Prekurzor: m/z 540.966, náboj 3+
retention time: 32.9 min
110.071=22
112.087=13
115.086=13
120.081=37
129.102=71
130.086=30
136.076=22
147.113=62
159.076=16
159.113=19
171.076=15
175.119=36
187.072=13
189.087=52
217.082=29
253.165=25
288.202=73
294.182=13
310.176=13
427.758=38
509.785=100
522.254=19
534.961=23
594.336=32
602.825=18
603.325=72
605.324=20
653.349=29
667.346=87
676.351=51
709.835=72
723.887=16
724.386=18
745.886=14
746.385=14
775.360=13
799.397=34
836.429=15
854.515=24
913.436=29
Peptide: LRFADGSIRTSELR, probability 90%
Mods: none | Chemical formula: C69H117N23O22 | Monoisotopic mass: 1619.8744 Da
Annotated peaks: {"y1+": 175.119, "y2+": 288.202, "y5+": 605.324, "y9++": 509.785, "y12++": 676.351, "b5+": 603.325, "b11++": 602.825, "b12++": 667.346, "b13++": 723.887, "y13-NH3++": 745.886, "b2-NH3+": 253.165, "precursor-H2O+++": 534.961, "internal-AD-CO": 159.076, "internal-TS-H2O": 171.076, "internal-AD": 187.072, "internal-TS": 189.087, "internal-SE": 217.082, "imm(R-NH3)": 112.087, "imm(F)": 120.081, "b13++ isotope": 724.386, "y13-NH3++ isotope": 746.385}

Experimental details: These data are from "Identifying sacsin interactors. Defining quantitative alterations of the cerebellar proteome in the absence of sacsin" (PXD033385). Organisms in this study: Homo sapiens and Mus musculus. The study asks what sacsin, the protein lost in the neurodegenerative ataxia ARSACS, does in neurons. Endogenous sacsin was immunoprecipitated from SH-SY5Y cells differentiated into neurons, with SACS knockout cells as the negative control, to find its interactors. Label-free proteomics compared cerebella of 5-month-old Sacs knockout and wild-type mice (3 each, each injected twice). Recorded for this sample: strain: C57BL/6; material: cerebellum; genotype: Sacs knockout; extract: whole tissue lysate (8 M urea); method: Orbitrap Exploris 480. Digestion of the proteins employed trypsin. MS2 fragmentation method: HCD.